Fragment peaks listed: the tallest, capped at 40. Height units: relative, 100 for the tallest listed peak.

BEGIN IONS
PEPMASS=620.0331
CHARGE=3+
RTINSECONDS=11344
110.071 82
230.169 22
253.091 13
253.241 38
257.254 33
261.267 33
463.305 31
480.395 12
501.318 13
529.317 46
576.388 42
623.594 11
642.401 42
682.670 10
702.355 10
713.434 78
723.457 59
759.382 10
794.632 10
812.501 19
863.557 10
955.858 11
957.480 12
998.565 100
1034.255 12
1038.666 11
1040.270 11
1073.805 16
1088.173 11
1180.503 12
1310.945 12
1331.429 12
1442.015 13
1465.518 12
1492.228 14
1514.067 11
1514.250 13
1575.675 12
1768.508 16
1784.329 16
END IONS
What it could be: {"[TMT6plex]-DALIAVADHFLSK[TMT6plex]": "99%"}
Molecular formula: C80[13C]8H142N18[15N]2O23; Bond coverage: 8 of 12; Protein match: Dynein heavy chain, axonemal (MGAL_10B002493, A0A8B6FN07); Residues: 2461-2473; Measured neutral mass: 1857.077 Da; Order not shown by the fragments: D1-L3, A7-D8, S12-K13
Ions assigned:
- 998.57: b8
- 110.07: immonium H
- 713.43: b5
- 723.46: y4
- 529.32: b3
- 642.40: b4
- 576.39: y3
- 463.31: y2
- 230.17: intact tag
- 812.50: b6
- 253.09: DH internal
- 501.32: a3

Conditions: The sample is from Mytilus galloprovincialis. Experimental condition: run type: fraction series; material: gills; mixed conditions: control, solvent control (acetone) and TDCPP 10 µg/L at 7 and 28 days; extract: high pH reversed-phase peptide fraction; fraction: fraction 7. Protein cleavage by trypsin. What were the spectra measured on? LTQ Orbitrap Elite.